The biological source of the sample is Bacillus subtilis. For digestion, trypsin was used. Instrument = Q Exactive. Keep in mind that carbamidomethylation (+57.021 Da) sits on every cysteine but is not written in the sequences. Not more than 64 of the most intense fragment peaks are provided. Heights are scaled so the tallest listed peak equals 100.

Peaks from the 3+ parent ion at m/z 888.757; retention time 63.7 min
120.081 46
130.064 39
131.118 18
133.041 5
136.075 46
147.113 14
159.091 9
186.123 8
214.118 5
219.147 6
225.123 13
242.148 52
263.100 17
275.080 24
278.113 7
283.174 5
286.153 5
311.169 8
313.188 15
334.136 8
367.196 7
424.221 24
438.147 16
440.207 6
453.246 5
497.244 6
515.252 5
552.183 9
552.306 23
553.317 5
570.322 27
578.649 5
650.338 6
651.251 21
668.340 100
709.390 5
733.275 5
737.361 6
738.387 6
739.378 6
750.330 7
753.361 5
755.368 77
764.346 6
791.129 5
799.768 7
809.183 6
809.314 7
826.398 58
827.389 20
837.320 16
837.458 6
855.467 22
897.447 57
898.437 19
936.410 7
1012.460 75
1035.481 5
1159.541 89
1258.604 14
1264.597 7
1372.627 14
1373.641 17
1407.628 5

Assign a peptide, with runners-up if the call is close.
1. LQAGTVWVNCYNVFDAASPFGGYK (99%)

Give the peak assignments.
668.340 y6+; 1159.541 y11+; 755.368 y7+; 1012.460 y10+; 826.398 y8+; 897.447 y9+; 242.148 b2+; 136.075 Y immonium; 120.081 F immonium; 570.322 b6+; 275.080 int NC; 424.221 y4+; 552.306 b6-H2O+; 855.467 b8+; 263.100 int FD; 1373.641 y13+ M+1; 313.188 b3+; 147.113 y1+; 1372.627 y13+; 1258.604 y12+; 225.123 b2-NH3+; 552.183 int NCYN; 159.091 W immonium; 186.123 int VN-CO; 334.136 int FDA; 278.113 int YN; 367.196 y3+; 738.387 b7-H2O+; 737.361 y7-H2O+; 739.378 b7-NH3+; 837.458 b8-H2O+; 453.246 b5-H2O+; 133.041 C(cam) immonium; 286.153 int VW; 214.118 int VN